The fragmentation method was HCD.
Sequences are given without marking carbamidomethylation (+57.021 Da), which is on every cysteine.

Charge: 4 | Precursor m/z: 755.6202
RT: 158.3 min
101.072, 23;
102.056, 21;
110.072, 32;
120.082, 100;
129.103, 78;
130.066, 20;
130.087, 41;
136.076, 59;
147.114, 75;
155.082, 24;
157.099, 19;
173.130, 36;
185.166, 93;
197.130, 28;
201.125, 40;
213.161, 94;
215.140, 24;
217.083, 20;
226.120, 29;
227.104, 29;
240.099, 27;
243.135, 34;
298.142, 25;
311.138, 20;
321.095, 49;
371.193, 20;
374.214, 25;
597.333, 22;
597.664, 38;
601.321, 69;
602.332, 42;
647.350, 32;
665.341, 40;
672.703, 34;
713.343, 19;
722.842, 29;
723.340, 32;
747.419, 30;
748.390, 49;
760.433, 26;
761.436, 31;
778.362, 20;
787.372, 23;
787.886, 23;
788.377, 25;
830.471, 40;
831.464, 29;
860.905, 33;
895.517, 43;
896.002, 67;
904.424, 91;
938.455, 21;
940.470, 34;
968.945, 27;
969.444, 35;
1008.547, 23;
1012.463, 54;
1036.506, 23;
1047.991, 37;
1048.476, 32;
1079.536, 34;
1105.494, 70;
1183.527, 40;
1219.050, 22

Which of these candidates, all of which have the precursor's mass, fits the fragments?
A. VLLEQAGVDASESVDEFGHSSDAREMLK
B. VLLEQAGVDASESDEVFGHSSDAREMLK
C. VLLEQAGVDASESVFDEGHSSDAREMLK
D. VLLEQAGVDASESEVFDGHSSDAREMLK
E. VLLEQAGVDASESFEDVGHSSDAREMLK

Option E. How many b and y ions does each candidate match? 13 for A, 13 for B, 13 for C, 13 for D and 16 for E.

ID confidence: confident
Assignments: Q immonium at 101.072 | E immonium at 102.056 | H immonium at 110.072 | F immonium at 120.082 | y1-H2O at 129.103 | y1-NH3 at 130.087 | y1 at 147.114 | internal GV at 157.099 | a2 at 185.166 | b2 at 213.161 | internal LE-CO at 215.140 | internal SE at 217.083 | internal LE at 243.135 | internal LEQ at 371.193 | y6^2 at 374.214 | y12^2 at 665.341 | y13^2 at 722.842 | y13^2+i at 723.340 | y6 at 747.419 | y14-H2O^2 at 778.362 | y14^2 at 787.372 | y15^2 at 860.905 | y16^2 at 904.424 | y17^2 at 968.945 | y17^2+i at 969.444 | y18^2 at 1012.463 | y9 at 1036.506 | y19^2 at 1047.991 | y20^2 at 1105.494 | y22^2 at 1183.527 | y23^2 at 1219.050